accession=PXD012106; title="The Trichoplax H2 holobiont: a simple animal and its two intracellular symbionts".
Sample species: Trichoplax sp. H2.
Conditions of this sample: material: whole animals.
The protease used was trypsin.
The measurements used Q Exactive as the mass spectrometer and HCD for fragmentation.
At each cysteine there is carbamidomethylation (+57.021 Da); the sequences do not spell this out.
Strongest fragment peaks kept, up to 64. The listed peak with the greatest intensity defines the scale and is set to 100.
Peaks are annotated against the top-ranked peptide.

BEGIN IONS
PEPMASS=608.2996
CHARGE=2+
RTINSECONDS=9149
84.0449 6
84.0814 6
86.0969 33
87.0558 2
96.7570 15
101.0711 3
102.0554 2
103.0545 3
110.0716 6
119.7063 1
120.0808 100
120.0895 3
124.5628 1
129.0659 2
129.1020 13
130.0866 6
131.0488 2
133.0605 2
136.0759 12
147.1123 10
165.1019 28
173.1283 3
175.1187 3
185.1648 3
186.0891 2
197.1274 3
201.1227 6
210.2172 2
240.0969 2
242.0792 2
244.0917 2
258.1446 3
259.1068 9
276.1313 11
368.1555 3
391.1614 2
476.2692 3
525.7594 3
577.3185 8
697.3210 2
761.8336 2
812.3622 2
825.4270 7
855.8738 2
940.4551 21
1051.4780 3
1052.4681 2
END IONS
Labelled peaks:
imm(F) 120.08
imm(L/I) 86.10
b(8) 940.46
y(1)-H2O 129.10
b(2) 276.13
y(1) 147.11
b(2)-NH3 259.11
y(5) 577.32
y(7) 825.43
y(1)-NH3 130.09
internal SI 201.12
imm(K-NH3) 84.08
imm(E-H2O) 84.04
y(9)-H2O 2+ 525.76
internal SI-CO 173.13
y(4) 476.27
y(2)-H2O 258.14
imm(Q) 101.07
b(9)-H2O 1051.48
b(3) 391.16
imm(E) 102.06
internal QD 244.09
b(9)-NH3 1052.47
Rank 1: FQDTFTSIEK (very strong, 99%)
Modified residues: none
Formula: C55H82N12O19
Bond coverage: 6 of 9
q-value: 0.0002
Source protein: Delta(3,5)-Delta(2,4)-dienoyl-CoA isomerase, mitochondrial (TRIADDRAFT_20308, B3RL87)
Position in protein: 98-107
Precursor neutral mass: 1214.585 Da